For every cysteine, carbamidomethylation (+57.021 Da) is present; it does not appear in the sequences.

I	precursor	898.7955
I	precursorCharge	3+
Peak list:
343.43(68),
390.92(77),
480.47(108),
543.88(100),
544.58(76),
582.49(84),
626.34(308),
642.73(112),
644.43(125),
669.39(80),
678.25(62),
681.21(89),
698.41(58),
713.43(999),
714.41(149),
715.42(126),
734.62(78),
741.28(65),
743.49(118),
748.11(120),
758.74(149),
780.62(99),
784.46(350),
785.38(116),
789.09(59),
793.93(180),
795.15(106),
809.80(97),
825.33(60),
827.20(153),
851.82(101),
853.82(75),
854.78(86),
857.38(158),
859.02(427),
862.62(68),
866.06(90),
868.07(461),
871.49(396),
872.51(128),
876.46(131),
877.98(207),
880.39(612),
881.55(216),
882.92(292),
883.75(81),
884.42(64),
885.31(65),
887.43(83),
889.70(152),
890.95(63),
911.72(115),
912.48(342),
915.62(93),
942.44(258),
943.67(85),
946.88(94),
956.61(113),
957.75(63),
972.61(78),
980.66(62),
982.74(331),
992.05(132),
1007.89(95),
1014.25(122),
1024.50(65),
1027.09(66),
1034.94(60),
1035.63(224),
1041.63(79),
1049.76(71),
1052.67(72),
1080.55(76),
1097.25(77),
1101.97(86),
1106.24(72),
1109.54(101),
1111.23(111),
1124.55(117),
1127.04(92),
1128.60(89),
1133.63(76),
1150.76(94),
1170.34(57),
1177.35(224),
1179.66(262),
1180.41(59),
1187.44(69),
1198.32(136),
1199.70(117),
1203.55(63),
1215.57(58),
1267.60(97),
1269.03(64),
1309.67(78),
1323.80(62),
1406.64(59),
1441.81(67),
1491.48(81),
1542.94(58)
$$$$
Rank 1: TEQPAVSAQPAVSAQTSVASAPSVSAPR
P(correct): 0.90
Lower-ranked matches: none
Mods: none
Chemical formula: C113H188N34O42
Theoretical neutral mass: 2693.3620 Da
Mass error: +1.0 ppm
Matched intensity: 34%
Cleavages seen: 9 of 27
Taxon: Ceratopteris richardii
Marked peaks: 626.34 [b6+] | 669.39 [b14++] | 713.43 [y7+] | 714.41 [y7+ iso1] | 758.74 [y16++] | 784.46 [y8+ or b8+] | 868.07 [b18-H2O++] | 871.49 [y9+] | 872.51 [y9+ iso1] | 912.48 [b9+ or b19++] | 942.44 [y10+] | 982.74 [b21-H2O++ or y21-H2O++] | 1024.50 [y11-NH3+] | 1041.63 [y11+] | 1080.55 [b11+] | 1111.23 [y24-H2O++] | 1128.60 [y12+] | 1179.66 [b12+]

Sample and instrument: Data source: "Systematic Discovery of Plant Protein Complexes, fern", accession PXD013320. Material from Ceratopteris richardii was analysed. Sample conditions: run type: fraction series; material: frond extract; extract: native extract, size exclusion chromatography. The peptides result from digestion with trypsin. Data acquired on Orbitrap Fusion. Fragment m/z values are accurate only to about 0.5.